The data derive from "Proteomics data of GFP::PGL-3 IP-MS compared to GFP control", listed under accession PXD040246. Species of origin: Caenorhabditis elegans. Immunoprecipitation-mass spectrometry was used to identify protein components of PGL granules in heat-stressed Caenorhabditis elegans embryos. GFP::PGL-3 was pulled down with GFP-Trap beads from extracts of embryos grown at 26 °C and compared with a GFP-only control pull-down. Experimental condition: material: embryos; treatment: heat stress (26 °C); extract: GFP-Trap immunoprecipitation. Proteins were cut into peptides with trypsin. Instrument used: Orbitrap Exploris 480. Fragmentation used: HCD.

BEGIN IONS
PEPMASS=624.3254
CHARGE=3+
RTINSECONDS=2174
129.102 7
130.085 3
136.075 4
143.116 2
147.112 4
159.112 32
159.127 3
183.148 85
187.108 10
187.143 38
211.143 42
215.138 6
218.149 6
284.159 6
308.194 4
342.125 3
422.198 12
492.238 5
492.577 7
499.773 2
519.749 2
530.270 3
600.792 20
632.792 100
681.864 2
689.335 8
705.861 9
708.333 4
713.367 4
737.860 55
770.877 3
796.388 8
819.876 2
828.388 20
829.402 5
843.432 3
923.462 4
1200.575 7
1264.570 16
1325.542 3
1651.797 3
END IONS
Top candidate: SVPIPLPEDSKEM(ox)VASR
Match probability: 0.99
Formula: C80H135N21O28S; Monoisotopic mass: 1869.9506 Da; Precursor mass error: +2.0 ppm; Backbone bonds with an ion: 8 of 16; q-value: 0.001; Organism: Caenorhabditis elegans; Measured neutral mass: 1869.954 Da; Order taken from the database: S1-V2, P7-E8, S10-K11, E12-R17
What each peak is: 708.33 (y6); 923.46 (y8); 519.75 (y9²⁺); 1264.57 (y11); 632.79 (y11²⁺); 689.34 (y12²⁺); 737.86 (y13²⁺); 187.11 (b2); 284.16 (b3); 1200.58 (y11-CH4SO); 600.79 (y11-CH4SO²⁺); 705.86 (y13-CH4SO²⁺); 159.11 (a2); 183.15 (int. PI-CO); 211.14 (int. PI); 308.19 (int. PIP)